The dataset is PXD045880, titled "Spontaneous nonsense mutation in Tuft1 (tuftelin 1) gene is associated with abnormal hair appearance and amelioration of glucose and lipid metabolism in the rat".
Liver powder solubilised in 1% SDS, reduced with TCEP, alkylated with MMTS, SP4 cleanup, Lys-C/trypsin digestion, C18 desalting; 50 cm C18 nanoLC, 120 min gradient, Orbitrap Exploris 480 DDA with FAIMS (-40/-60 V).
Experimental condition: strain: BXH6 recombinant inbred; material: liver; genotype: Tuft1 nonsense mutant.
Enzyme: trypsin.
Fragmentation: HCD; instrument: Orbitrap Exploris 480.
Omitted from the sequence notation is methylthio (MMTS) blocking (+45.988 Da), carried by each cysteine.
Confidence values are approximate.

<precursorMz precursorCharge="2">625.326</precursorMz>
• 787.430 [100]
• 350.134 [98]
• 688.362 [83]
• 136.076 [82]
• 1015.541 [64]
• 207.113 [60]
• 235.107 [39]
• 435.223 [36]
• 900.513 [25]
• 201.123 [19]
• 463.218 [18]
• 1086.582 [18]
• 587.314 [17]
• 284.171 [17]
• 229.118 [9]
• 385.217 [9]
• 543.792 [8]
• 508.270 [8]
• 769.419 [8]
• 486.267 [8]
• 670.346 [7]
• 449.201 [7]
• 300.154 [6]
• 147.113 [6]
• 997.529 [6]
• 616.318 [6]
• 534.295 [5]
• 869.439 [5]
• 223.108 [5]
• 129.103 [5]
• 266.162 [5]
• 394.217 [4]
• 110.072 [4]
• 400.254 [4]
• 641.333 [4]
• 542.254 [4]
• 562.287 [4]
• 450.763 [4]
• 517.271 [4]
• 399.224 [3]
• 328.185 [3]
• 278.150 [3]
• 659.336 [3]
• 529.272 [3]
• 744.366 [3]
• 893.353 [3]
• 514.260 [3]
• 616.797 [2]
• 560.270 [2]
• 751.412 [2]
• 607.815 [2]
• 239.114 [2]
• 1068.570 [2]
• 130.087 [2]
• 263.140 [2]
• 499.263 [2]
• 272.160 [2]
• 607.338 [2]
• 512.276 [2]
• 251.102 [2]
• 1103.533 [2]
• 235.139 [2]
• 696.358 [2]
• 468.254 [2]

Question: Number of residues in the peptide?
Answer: It contains 11 residues.

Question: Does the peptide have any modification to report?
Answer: The answer is no.

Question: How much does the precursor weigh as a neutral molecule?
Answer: 1248.637 Da, obtained as 2 × (m/z − 1.00728).

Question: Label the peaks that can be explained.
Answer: {"147.11": "y1 +K", "284.17": "y2 +H", "385.22": "y3 +T", "486.27": "y4 +T", "587.31": "y5 +T", "688.36": "y6 +T", "787.43": "y7 +V", "394.22": "y7++", "900.51": "y8 +I", "450.76": "y8++", "1015.54": "y9 +D", "508.27": "y9++", "1086.58": "y10 +A", "543.79": "y10++", "235.11": "b2 +YA", "350.13": "b3 +D", "463.22": "b4 +I", "562.29": "b5 +V", "1103.53": "b10", "129.10": "y1-H2O", "130.09": "y1-NH3", "266.16": "y2-H2O", "468.25": "y4-H2O", "670.35": "y6-H2O", "769.42": "y7-H2O", "997.53": "y9-H2O", "1068.57": "y10-H2O", "207.11": "a2", "435.22": "a4", "534.30": "a5", "616.32": "precursor-H2O++", "201.12": "int(VT)", "229.12": "int(DI)", "239.11": "int(TH)", "300.15": "int(ADI)", "328.19": "int(DIV)", "399.22": "int(ADIV)", "110.07": "imm(H)", "136.08": "imm(Y)"}

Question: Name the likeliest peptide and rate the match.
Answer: YADIVTTTTHK
Estimated confidence: near certain, 99%